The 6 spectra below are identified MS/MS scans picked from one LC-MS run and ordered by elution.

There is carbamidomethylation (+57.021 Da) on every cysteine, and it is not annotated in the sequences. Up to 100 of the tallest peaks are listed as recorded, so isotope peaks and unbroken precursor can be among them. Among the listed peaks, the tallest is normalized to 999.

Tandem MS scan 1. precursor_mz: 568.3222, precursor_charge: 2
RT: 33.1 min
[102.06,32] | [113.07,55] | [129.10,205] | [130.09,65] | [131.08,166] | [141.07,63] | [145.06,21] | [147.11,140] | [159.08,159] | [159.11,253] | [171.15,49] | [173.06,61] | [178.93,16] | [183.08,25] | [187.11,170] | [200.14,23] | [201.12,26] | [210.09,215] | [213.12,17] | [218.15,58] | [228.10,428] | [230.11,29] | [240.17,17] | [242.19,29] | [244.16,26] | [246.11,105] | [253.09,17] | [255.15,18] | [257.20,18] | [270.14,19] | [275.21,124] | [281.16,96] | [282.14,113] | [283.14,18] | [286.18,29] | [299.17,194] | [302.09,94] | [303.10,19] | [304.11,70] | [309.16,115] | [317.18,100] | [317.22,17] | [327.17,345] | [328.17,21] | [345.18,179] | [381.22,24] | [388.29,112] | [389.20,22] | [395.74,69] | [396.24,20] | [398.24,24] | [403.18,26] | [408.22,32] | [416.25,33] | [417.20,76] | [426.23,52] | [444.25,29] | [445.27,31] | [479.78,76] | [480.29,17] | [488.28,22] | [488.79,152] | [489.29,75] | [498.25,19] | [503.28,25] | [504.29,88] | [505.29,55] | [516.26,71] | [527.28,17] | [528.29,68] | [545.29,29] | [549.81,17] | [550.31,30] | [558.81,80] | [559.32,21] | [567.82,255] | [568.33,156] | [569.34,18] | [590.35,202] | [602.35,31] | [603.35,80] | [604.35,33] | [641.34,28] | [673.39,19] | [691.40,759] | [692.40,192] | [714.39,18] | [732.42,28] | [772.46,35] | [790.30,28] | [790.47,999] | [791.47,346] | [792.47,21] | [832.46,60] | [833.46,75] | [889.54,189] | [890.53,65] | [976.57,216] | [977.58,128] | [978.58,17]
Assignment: GTSVVTSDLKK via the M+1 peak [99%]
Modified residues: none; Formula: C48H87N13O18
Explained peaks:
y1-H2O 129.10
y1-NH3 130.09
a2 131.08
b2-H2O 141.07
y1 147.11
b2 159.08
internal SV-CO 159.11
internal SV 187.11
internal VT 201.12
b3-H2O 228.10
internal LK 242.19
b3 246.11
y2-H2O 257.20
y2 275.21
internal SVV 286.18
internal TSD 304.11
a4 317.18
b4-H2O 327.17
b4-H2O iso1 328.17
b4 345.18
y3 388.29
y7²⁺ 395.74
y7²⁺ iso1 396.24
internal VTSD 403.18
a5 416.25
internal TSDL 417.20
b5-H2O 426.23
b5 444.25
y9-H2O²⁺ 479.78
y9-H2O²⁺ iso1 480.29
y9²⁺ 488.79
y9²⁺ iso1 489.29
b6-H2O 527.28
b6-H2O iso1 528.29
b6 545.29
parent-H2O²⁺ 558.81
parent-H2O²⁺ iso1 559.32
parent²⁺ 567.82
parent²⁺ iso1 568.33
y5 590.35
y6-H2O 673.39
y6 691.40
y6 iso1 692.40
y7-H2O 772.46
y7 790.47
y7 iso1 791.47
y8 889.54
y9 976.57
y9 iso1 977.58
y9 iso2 978.58

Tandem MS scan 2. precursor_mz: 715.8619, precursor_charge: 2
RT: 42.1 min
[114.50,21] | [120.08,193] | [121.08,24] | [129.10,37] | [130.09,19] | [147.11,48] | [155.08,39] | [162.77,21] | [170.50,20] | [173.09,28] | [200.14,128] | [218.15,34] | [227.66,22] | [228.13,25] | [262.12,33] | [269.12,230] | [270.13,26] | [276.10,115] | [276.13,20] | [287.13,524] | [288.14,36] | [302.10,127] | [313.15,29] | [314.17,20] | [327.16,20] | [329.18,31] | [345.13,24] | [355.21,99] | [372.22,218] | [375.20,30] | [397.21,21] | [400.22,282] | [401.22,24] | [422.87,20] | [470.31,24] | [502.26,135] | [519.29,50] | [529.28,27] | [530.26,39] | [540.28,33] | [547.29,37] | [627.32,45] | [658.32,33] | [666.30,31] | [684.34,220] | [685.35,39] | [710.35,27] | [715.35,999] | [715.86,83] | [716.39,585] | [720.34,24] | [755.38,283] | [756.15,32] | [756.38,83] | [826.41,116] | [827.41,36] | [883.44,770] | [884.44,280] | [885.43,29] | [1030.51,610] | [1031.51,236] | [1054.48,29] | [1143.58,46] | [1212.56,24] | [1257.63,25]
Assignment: ATNLFGAAGSGQHAK via the M+1 peak [99%]
Modified residues: none; Formula: C61H96N20O20
Explained peaks:
imm. F 120.08
imm. F iso1 121.08
y1-H2O 129.10
y1-NH3 130.09
y1 147.11
b2-H2O 155.08
b2 173.09
y2-H2O 200.14
y2 218.15
internal NL 228.13
b3-H2O 269.12
b3-H2O iso1 270.13
b3 287.13
b3 iso1 288.14
internal TNL 329.18
y3 355.21
a4 372.22
internal NLF 375.20
b4 400.22
b4 iso1 401.22
a5 519.29
b5-H2O 529.28
b5-NH3 530.26
y5 540.28
b5 547.29
y6 627.32
b7-NH3 658.32
y7 684.34
y8 755.38
y8 iso1 756.38
y9 826.41
y9 iso1 827.41
y10 883.44
y10 iso1 884.44
y11 1030.51
y11 iso1 1031.51
y12 1143.58
b13 1212.56
y13 1257.63

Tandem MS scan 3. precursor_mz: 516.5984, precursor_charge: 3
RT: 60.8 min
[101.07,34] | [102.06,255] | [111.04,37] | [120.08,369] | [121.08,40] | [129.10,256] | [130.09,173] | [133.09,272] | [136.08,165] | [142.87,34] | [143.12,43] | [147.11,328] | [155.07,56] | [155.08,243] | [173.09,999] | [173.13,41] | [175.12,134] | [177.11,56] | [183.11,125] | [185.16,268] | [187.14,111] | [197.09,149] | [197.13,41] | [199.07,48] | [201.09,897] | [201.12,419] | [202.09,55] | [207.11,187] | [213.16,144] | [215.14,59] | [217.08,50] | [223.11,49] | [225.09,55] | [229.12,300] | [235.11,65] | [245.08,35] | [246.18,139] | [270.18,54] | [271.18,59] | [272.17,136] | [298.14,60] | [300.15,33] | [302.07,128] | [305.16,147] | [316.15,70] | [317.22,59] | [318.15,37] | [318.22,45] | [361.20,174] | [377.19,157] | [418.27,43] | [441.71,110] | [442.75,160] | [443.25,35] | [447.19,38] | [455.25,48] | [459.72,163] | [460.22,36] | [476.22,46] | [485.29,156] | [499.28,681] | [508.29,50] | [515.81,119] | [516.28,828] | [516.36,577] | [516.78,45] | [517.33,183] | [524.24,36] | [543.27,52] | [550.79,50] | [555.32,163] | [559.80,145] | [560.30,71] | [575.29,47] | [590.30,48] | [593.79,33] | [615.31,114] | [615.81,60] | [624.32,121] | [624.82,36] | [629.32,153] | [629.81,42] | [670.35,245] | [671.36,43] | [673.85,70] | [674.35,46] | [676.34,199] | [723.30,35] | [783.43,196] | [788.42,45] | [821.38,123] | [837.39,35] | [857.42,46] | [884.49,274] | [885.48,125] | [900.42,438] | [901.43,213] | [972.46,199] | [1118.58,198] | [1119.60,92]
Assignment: AEVESFTLDHTAVK via the M+1 peak [99%]
Modified residues: none; Formula: C68H107N17O24
Explained peaks:
imm. E 102.06
imm. F 120.08
imm. F iso1 121.08
y1-H2O 129.10
y1-NH3 130.09
y1 147.11
a2 173.09
internal TL-CO 187.14
internal TL-H2O 197.13
internal ES-H2O 199.07
b2 201.09
y4-NH3²⁺ 201.12
b2 iso1 202.09
internal SF-CO 207.11
internal TL 215.14
internal ES 217.08
internal EV 229.12
internal SF 235.11
y2 246.18
internal VES-H2O 298.14
b3 300.15
internal VES 316.15
y3 317.22
y4 418.27
y8²⁺ 442.75
y8²⁺ iso1 443.25
y10-H2O²⁺ 550.79
y5 555.32
y10²⁺ 559.80
y10²⁺ iso1 560.30
y11-H2O²⁺ 615.31
y11-H2O²⁺ iso1 615.81
y11²⁺ 624.32
y11²⁺ iso1 624.82
y6 670.35
y6 iso1 671.36
y12²⁺ 673.85
y12²⁺ iso1 674.35
y7 783.43
y8 884.49
y10 1118.58

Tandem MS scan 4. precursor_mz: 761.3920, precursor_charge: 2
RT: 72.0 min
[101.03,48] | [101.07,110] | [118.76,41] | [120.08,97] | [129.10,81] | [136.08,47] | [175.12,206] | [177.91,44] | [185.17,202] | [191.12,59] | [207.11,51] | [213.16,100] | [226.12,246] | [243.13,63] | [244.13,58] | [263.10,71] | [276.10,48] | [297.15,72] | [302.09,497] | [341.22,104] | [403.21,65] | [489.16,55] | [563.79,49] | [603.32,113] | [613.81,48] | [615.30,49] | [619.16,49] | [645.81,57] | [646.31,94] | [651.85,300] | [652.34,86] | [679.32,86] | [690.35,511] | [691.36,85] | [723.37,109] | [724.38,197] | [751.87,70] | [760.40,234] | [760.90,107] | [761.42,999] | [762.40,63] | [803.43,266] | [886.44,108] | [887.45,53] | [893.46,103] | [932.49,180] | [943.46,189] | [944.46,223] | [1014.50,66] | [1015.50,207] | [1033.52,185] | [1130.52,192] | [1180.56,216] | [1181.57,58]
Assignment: VLQM[Oxidation]TEISSINNR via the M+1 peak [99%]
Modified residues: oxidation on M4; Formula: C62H109N19O23S
Explained peaks:
imm. Q 101.07
y1 175.12
a2 185.17
b2 213.16
internal EI 243.13
internal QM[Oxidation] 276.10
b3 341.22
y3 403.21
y5 603.32
y11-H2O²⁺ 645.81
y11-H2O²⁺ iso1 646.31
y6 690.35
y6 iso1 691.36
y7 803.43
y8 932.49
y9-H2O 1015.50
y9 1033.52
y10 1180.56

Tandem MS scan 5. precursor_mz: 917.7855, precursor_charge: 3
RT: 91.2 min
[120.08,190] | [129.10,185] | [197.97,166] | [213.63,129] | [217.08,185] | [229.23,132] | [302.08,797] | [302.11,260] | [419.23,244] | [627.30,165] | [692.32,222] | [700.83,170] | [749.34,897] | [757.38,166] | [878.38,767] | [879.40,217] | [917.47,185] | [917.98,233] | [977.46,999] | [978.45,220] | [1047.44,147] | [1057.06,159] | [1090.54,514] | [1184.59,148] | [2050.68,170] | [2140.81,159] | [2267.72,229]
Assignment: LADNTSKDPEISELFIVEGDSAGGSAK via the M+1 peak [90%]
Modified residues: none; Formula: C117H188N30O46
Explained peaks:
imm. F 120.08
y1-H2O 129.10
internal SE 217.08
y5 419.23
b12-H2O²⁺ 627.30
y8 692.32
b13²⁺ 700.83
y9 749.34
b14²⁺ 757.38
y10 878.38
y11 977.46
y12 1090.54
b11 1184.59

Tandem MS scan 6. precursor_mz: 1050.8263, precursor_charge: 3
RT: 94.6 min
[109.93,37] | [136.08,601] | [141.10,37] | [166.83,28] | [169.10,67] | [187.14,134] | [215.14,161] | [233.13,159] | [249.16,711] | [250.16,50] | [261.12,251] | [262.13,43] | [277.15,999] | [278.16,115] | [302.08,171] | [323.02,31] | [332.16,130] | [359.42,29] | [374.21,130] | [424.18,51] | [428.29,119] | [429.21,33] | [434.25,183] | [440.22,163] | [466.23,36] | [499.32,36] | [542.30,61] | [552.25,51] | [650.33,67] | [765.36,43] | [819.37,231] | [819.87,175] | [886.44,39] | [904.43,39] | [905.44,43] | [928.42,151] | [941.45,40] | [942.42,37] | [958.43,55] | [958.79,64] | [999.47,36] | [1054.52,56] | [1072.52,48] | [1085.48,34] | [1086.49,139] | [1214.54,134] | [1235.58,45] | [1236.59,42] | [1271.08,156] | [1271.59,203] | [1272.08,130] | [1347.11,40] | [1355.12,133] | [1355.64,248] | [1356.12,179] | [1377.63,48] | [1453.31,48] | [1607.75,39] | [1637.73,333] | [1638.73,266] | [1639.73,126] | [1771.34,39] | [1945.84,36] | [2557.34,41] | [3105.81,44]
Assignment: IYYPAPYLSNDTIPYYQSAYDTDMRK via the M+2 peak [90%]
Modified residues: none; Formula: C145H206N32O45S
Explained peaks:
imm. Y 136.08
internal PA-CO 141.10
internal PA 169.10
internal TI-CO 187.14
internal TI 215.14
internal YP-CO 233.13
a2 249.16
a2 iso1 250.16
internal YP 261.12
internal YP iso1 262.13
b2 277.15
b2 iso1 278.16
internal YPA 332.16
internal PYL 374.21
internal YPAP 429.21
y3 434.25
b3 440.22
internal PAPYL 542.30
y5 650.33
y6 765.36
y13²⁺ 819.37
y13²⁺ iso1 819.87
y7 928.42
y8 999.47
y9 1086.49
y10 1214.54
y21²⁺ 1271.08
y21²⁺ iso1 1271.59
y21²⁺ iso2 1272.08
y23²⁺ 1355.12
y11 1377.63
y13 1637.73
y13 iso1 1638.73
y13 iso2 1639.73

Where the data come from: Label-free proteomics of water kefir lactic acid bacteria (Lactobacillus nagelii and Lactobacillus hordei) grown alone or in co-culture with Saccharomyces cerevisiae, to predict metabolic exchange between bacteria and yeast. Cultures were grown in water kefir medium for 10 h in triplicate; this dataset holds a single-culture L. hordei run. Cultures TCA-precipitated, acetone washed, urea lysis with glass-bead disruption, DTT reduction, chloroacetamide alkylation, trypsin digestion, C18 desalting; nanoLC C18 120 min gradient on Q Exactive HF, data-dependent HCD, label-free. Sample details: organism: Liquorilactobacillus hordei; strain: TMW 1.1822; material: whole culture cells; treatment: none (single culture); time: 10 hour; medium: water kefir medium. Digestion enzyme: trypsin. The instrument in this experiment was Q Exactive HF; ions were fragmented by HCD.